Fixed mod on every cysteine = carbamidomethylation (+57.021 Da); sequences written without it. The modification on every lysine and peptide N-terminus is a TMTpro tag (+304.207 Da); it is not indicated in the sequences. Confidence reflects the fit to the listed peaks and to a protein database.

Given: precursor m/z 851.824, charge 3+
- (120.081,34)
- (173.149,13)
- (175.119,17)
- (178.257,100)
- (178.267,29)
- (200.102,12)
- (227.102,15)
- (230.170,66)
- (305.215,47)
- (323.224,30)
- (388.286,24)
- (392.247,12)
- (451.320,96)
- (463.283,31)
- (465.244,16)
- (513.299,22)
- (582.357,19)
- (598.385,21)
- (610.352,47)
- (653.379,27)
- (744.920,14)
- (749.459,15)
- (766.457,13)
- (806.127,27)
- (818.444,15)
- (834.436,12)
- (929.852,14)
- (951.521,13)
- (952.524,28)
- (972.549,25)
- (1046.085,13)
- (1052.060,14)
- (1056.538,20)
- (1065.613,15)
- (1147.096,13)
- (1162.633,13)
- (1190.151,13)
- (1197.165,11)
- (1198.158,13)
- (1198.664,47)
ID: SAFPFSDKLGELSDK - 0.90
Chemical formula: C98[13C]21H188N20[15N]6O34 | Intensity explained: 46% | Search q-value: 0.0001 | Organism: Mus musculus | Observed mass: 2552.450 Da
Explained peaks:
y1 451.320
y3 653.379
y4 766.457
y6 952.524
y7 1065.613
y8++ 749.459
y12++ 972.549
y13++ 1046.085
b1 392.247
b2 463.283
b3 610.352
b7 1056.538
b8++ 744.920
b14++ 1052.060
a3 582.357
immonium F 120.081
tag ion 305.215

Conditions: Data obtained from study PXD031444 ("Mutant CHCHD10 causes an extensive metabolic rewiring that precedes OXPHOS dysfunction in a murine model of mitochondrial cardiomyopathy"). The sample was taken from Mus musculus. Sample conditions: material: heart. Protease: trypsin. Run on Orbitrap Fusion Lumos, fragmented with HCD.